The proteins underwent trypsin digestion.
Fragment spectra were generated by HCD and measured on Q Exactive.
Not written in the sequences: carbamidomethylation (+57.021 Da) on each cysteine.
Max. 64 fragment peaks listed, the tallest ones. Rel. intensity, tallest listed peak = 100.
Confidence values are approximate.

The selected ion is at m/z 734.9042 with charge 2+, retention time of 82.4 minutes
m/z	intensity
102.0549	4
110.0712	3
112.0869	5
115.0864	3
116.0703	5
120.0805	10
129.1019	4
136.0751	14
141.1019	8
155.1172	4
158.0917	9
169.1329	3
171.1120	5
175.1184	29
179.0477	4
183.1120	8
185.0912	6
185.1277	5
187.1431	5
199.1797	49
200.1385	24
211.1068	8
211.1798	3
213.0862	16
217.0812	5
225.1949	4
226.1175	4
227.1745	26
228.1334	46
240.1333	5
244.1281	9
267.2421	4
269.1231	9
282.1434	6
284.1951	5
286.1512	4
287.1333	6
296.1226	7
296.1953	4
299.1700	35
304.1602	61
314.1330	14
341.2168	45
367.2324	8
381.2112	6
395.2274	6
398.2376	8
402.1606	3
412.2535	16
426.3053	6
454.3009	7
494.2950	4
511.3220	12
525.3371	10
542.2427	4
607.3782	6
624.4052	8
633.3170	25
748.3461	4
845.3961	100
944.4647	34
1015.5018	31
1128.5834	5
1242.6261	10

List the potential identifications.
1) LINLAVPDTIDER | 0.99

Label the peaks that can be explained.
102.05 = immonium E, 112.09 = immonium R-NH3, 158.09 = y1-NH3, 171.11 = int AV, 175.12 = y1, 185.09 = int PD-CO, 185.13 = int LA, 199.18 = a2, 200.14 = int IN-CO, 213.09 = int PD, 217.08 = int DT, 227.17 = b2, 228.13 = int IN, 284.20 = int LAV, 286.15 = y2-H2O, 287.13 = y2-NH3, 296.12 = int PDT-H2O, 299.17 = int NLA, 304.16 = y2, 314.13 = int PDT, 341.22 = b3, 398.24 = int NLAV, 402.16 = y3-NH3, 412.25 = int INLA, 426.31 = a4, 454.30 = b4, 525.34 = b5, 542.24 = int PDTID, 607.38 = b6-NH3, 624.41 = b6, 633.32 = y5, 748.35 = y6, 845.40 = y7, 944.46 = y8, 1015.50 = y9, 1128.58 = y10, 1242.63 = y11

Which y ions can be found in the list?
y1, y2, y5, y6, y7, y8, y9, y10 and y11.

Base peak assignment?
Peak m/z 845.3961 -> y7: the last 7 residues (PDTIDER), charge 1+.

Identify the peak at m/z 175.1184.
The ion y1 accounts for m/z 175.1184: the last residue (R), charge 1+.

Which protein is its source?
BMA-PLST-1 (Bma-plst-1, A0A0H5S723), residues 214 to 226 (other genes whose proteins hold it: 1).